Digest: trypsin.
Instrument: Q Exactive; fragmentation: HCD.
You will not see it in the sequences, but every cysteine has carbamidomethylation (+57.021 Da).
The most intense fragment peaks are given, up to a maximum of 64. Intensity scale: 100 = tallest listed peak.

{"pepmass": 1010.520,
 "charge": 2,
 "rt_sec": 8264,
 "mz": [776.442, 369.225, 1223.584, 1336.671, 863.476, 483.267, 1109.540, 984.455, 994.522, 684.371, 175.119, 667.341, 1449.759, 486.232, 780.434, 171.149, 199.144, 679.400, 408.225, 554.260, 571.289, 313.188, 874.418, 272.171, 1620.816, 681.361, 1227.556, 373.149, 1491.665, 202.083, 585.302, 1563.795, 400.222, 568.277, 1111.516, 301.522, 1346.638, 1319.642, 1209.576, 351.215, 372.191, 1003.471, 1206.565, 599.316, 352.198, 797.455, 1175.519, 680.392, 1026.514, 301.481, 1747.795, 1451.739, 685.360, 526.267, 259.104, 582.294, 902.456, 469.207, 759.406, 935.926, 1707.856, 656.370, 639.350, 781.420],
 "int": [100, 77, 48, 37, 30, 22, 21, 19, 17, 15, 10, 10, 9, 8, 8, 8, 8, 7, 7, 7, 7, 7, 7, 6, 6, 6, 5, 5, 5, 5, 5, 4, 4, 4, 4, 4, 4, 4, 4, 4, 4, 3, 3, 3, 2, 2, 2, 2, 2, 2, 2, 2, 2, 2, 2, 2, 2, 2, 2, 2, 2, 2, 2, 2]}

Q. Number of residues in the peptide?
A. A total of 19 residues.

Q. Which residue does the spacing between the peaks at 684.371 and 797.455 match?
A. The residue matching the gap of 113.084 is leucine or isoleucine (L/I), residue mass 113.084.

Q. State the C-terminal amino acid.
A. Arginine, written R.

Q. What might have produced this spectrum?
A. VVNSGNLLNDMSPPVNPPR
Conf.: 99%

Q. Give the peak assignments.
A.
175.119: y1 +R
272.171: y2 +P
369.225: y3 +P
483.267: y4 +N
679.400: y6 +PV
776.442: y7 +P
863.476: y8 +S
994.522: y9 +M
1109.540: y10 +D
1223.584: y11 +N
1336.671: y12 +L
1449.759: y13 +L
1563.795: y14 +N
1620.816: y15 +G
1707.856: y16 +S
199.144: b2 +VV
313.188: b3 +N
400.222: b4 +S
571.289: b6 +GN
684.371: b7 +L
797.455: b8 +L
1026.514: b10 +ND
351.215: y3-H2O
352.198: y3-NH3
759.406: y7-NH3
1206.565: y11-NH3
1319.642: y12-NH3
902.456: y17-H2O^2+
554.260: b6-NH3
667.341: b7-NH3
780.434: b8-NH3
1227.556: b12-NH3
171.149: a2
656.370: a7
202.083: int(NS)
259.104: int(NSG)
372.191: int(SGNL)
373.149: int(NSGN)
408.225: int(PPVN)

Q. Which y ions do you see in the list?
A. y1, y2, y3, y4, y6, y7, y8, y9, y10, y11, y12, y13, y14, y15 and y16.

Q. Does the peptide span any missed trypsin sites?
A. No missed cleavages.

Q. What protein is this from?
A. Calnexin (CANX, A0A8V0YS98, Gallus gallus), residues 257 to 275; number of other genes with the same peptide: 1.